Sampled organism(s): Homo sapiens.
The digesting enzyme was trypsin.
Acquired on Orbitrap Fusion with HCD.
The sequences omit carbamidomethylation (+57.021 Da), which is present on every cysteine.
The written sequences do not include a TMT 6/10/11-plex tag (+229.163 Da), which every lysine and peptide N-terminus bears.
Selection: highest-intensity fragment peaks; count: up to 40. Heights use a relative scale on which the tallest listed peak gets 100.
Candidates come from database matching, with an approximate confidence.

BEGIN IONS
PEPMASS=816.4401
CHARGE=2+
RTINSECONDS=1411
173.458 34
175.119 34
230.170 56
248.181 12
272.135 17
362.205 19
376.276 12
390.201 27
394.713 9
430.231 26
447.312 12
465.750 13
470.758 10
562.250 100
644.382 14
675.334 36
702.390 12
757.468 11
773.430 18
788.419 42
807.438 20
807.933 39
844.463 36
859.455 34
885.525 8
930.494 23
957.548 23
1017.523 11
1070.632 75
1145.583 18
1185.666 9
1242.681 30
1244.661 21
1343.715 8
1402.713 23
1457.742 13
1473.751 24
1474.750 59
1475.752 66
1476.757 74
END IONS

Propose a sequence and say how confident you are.
1. CGDLLAASQVVNR, 99%

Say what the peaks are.
y1 = 175.119, y6 = 702.390, y7 = 773.430, y8 = 844.463, y9 = 957.548, y10 = 1070.632, y11 = 1185.666, y12 = 1242.681, b1 = 390.201, b3 = 562.250, b4 = 675.334, b5 = 788.419, b6 = 859.455, b7 = 930.494, b8 = 1017.523, b9 = 1145.583, b10 = 1244.661, b11 = 1343.715, y2-17 = 272.135, a1 = 362.205, p-18^2+ = 807.438, p-17^2+ = 807.933, tag ion = 230.170

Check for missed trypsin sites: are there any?
None present.